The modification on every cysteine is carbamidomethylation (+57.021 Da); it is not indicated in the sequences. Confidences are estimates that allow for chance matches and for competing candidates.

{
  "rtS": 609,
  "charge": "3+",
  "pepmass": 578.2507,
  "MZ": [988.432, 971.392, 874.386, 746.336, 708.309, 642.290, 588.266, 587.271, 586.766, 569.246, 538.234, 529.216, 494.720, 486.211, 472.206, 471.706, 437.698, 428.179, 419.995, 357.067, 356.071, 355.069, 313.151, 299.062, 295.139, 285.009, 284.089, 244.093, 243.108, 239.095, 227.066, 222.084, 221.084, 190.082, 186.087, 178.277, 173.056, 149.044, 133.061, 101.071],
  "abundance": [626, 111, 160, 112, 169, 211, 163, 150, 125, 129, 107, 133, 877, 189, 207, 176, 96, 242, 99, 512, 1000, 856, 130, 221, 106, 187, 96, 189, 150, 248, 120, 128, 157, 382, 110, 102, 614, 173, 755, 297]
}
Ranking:
#1 GGQAHHGTQNPSQDQGN [0.99]
Theoretical neutral mass: 1731.7309 Da | Error: -0.4 ppm | Intensity explained: 53% | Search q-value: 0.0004 | Source protein: Semenogelin-2 (SEMG2, Q02383) | Protein positions: 132-148 | Precursor neutral mass: 1731.730 Da | Termini: one end was not made by the enzyme
Matched peaks: 101.071 [Imm-Q], 133.061 [y1], 173.056 [y2-NH3], 186.087 [internal GQ], 190.082 [y2], 243.108 [b3], 244.093 [internal QD], 295.139 [internal PSQ-H2O], 313.151 [internal PSQ], 428.179 [internal PSQD], 437.698 [b9++], 486.211 [b10-NH3++], 494.720 [b10++], 586.766 [b12++], 587.271 [b12++ isotope], 588.266 [b6], 708.309 [b14++], 746.336 [b8], 874.386 [b9], 988.432 [b10]

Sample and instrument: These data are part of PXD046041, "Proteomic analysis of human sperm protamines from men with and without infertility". The sample is from Homo sapiens. Conditions of this sample: material: sperm; extract: acid-extracted protamines, gel bands of protamine 1 and 2. The digest was prepared with trypsin. MS instrument: Orbitrap Fusion Lumos.